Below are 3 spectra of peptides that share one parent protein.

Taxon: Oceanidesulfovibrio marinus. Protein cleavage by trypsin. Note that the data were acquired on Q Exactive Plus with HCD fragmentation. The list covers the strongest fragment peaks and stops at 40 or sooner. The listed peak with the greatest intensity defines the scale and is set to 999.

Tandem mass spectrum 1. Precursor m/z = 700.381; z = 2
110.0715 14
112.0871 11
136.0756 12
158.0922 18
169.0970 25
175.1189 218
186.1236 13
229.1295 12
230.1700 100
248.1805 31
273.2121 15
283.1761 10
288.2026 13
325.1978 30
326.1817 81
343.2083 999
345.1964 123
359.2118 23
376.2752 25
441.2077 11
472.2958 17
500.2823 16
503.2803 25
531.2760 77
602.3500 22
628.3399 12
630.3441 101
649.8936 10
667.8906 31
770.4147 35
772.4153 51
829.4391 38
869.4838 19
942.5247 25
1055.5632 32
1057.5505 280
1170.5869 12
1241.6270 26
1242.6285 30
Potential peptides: {"[TMT6plex]-DWVAAGLDPAR": "99%"}
Fragment assignments:
- y1, 175.1189
- y3, 343.2083
- y6, 628.3399
- y8, 770.4147
- y9, 869.4838
- y10, 1055.5632
- b1, 345.1964
- b2, 531.2760
- b3, 630.3441
- b5, 772.4153
- b6, 829.4391
- b7, 942.5247
- b8, 1057.5505
- y1-17, 158.0922
- y2-17, 229.1295
- y3-18, 325.1978
- y3-17, 326.1817
- y4-17, 441.2077
- a2, 503.2803
- a3, 602.3500
- int. PA, 169.0970
- immonium R-17, 112.0871
- intact tag, 230.1700

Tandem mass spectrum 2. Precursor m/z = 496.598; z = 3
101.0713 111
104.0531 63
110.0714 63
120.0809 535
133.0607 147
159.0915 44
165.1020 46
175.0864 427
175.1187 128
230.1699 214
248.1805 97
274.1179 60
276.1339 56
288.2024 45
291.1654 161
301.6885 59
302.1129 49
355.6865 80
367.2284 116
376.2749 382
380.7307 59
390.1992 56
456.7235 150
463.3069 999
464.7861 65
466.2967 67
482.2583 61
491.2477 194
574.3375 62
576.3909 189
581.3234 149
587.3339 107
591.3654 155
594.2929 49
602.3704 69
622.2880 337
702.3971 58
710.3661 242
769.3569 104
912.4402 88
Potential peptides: {"[TMT6plex]-C[Carbamidomethyl]TMFQQSK[TMT6plex]": "99%"}
Fragment assignments:
- y1, 376.2749
- y2, 463.3069
- y3, 591.3654
- b1, 390.1992
- b2, 491.2477
- b3, 622.2880
- b4, 769.3569
- y3-17, 574.3375
- y4-17, 702.3971
- a3, 594.2929
- int. FQ, 276.1339
- immonium Q, 101.0713
- immonium M, 104.0531
- immonium F, 120.0809
- intact tag, 230.1699

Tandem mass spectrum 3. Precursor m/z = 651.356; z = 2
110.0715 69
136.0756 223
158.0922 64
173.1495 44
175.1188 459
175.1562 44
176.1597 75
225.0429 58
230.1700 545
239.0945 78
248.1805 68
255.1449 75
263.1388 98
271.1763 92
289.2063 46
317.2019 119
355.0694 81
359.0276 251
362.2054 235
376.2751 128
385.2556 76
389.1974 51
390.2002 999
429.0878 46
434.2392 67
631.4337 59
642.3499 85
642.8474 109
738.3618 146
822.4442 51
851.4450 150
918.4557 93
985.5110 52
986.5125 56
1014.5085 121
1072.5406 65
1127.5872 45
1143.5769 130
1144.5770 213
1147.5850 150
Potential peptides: {"[TMT6plex]-SYGNSIYLR": "99%"}
Fragment assignments:
- y1, 175.1188
- y7, 822.4442
- y8, 985.5110
- b1, 317.2019
- b5, 738.3618
- b6, 851.4450
- b7, 1014.5085
- b8, 1127.5872
- y1-17, 158.0922
- y2-17, 271.1763
- y3-17, 434.2392
- a1, 289.2063
- a7, 986.5125
- precursor-18^2+, 642.3499
- precursor-17^2+, 642.8474
- immonium Y, 136.0756
- intact tag, 230.1700

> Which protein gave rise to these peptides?
Tryptophan--tRNA ligase (trpS, A0A6P1ZBC1).

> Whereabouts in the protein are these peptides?
DWVAAGLDPAR (69-79), CTMFQQSK (80-87), SYGNSIYLR (201-209).

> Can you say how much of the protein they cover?
Together they cover 28 out of 330 residues (8%).